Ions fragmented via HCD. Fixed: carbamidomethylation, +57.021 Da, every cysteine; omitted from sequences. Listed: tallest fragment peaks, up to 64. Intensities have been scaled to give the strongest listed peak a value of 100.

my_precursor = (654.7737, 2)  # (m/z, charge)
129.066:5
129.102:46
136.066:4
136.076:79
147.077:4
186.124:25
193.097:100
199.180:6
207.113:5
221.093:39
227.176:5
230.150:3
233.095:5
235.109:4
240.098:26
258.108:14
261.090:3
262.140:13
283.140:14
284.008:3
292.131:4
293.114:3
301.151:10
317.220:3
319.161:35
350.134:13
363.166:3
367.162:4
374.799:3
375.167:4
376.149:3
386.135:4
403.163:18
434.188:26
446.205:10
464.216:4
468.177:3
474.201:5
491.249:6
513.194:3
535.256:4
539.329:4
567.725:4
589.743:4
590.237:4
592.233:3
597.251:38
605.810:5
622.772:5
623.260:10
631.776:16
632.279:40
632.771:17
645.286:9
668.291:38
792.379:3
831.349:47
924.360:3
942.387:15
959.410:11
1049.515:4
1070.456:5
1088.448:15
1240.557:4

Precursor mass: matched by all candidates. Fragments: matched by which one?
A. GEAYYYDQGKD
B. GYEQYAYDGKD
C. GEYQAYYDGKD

B
b and y ions matched in the spectrum: 3 for A, 10 for B and 7 for C.

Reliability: firm, 99%
Explained peaks: Imm-Y = 136.076, internal-GK = 186.124, a2 = 193.097, internal-YA-CO = 207.113, b2 = 221.093, internal-YA = 235.109, internal-EQ-H2O = 240.098, internal-EQ = 258.108, y2 = 262.140, internal-QY = 292.131, internal-YE = 293.114, y3-H2O = 301.151, y3 = 319.161, b3 = 350.134, internal-QYA = 363.166, y4 = 434.188, internal-YDGK = 464.216, internal-YAYD = 513.194, y5 = 597.251, y6 = 668.291, y7 = 831.349, y8-NH3 = 942.387, y8 = 959.410, y9 = 1088.448